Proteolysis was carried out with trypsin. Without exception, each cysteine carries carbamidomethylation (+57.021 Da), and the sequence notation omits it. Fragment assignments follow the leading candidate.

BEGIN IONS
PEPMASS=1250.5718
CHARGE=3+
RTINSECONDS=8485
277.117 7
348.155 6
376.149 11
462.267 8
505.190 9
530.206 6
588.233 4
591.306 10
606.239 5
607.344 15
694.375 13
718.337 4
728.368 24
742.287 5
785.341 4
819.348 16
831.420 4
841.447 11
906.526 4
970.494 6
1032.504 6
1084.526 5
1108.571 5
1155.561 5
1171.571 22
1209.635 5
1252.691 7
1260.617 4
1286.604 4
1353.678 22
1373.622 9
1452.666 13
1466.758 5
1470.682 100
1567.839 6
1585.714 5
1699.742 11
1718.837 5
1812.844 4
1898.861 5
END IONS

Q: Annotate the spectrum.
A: 462.267 y4; 591.306 y5; 728.368 y6; 841.447 y7; 970.494 y8; 1084.526 y9; 1171.571 y10; 1286.604 y11; 1373.622 y12; 1470.682 y13; 1585.714 y14; 1699.742 y15; 1812.844 y16; 376.149 b3; 505.190 b4; 606.239 b5; 819.348 b7; 1452.666 y13-H2O; 588.233 b5-H2O; 348.155 a3; 277.117 internal-EF; 718.337 internal-PDKFET

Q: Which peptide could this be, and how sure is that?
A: [+42.0106]-GEFETNVSNPDKFETLSLNDPSDSNEIHETSVR
Confidence: 0.99

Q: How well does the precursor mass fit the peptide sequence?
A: Using the theoretical m/z of 1250.5732, one obtains an error of -1.1 ppm.

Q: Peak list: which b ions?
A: b3, b4, b5 and b7.

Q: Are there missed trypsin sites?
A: 1, namely after K12.